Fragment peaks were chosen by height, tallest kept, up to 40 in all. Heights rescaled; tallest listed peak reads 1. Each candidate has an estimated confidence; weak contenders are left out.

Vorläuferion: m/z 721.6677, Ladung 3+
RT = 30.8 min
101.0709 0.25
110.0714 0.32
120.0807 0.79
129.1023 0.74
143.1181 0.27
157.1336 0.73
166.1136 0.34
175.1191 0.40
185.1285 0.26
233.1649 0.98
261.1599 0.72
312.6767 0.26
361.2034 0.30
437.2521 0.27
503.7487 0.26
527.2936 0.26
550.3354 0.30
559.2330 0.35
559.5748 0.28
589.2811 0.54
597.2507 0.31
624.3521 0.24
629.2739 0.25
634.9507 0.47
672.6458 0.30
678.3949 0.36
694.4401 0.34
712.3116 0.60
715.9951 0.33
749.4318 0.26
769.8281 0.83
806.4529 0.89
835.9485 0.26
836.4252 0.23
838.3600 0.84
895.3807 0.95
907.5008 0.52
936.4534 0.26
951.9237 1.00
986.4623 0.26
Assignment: FLLNHDMDWVACNSGERR (confidence 90%)
Modifications: none
Theoretical neutral mass: 2161.9786 Da
Mass error: +1.2 ppm
Protein match: Glycosyl transferase family 9 (Amuc_0755, B2UQ56)
Position in protein: 105-122
Taxon: Akkermansia muciniphila
Stretches of unproven order: M7-D8, W9-E16
Fragment ions: 175.12 [y1 +R]; 166.11 [y2 2+ +R]; 589.28 [y10 2+]; 712.31 [y12 2+ +MD]; 769.83 [y13 2+ +D]; 838.36 [y14 2+ +H]; 895.38 [y15 2+ +N]; 597.25 [y15 3+]; 951.92 [y16 2+ +L]; 634.95 [y16 3+]; 672.65 [y17 3+ +L]; 261.16 [b2 +FL]; 233.16 [a2]; 716.00 [parent-NH3 3+]; 110.07 [immonium H]; 120.08 [immonium F]
Apparently also in the isolation window: AIDTLKLEGDEATGAQIVYR [z=3] - 185.13 [b2]; 437.25 [y3]; 550.34 [y4]; 678.39 [y5]; 749.43 [y6]; 806.45 [y7]; 907.50 [y8]

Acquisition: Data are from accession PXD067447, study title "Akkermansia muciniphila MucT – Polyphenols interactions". The sample is from Akkermansia muciniphila ATCC BAA-835. Sample details: strain: MucT (ATCC BAA-835); material: cells; medium: basal medium; treatment: vehicle control; time: 21 h. Enzymatic digestion was performed using trypsin. Measured on Orbitrap Exploris 480 (HCD).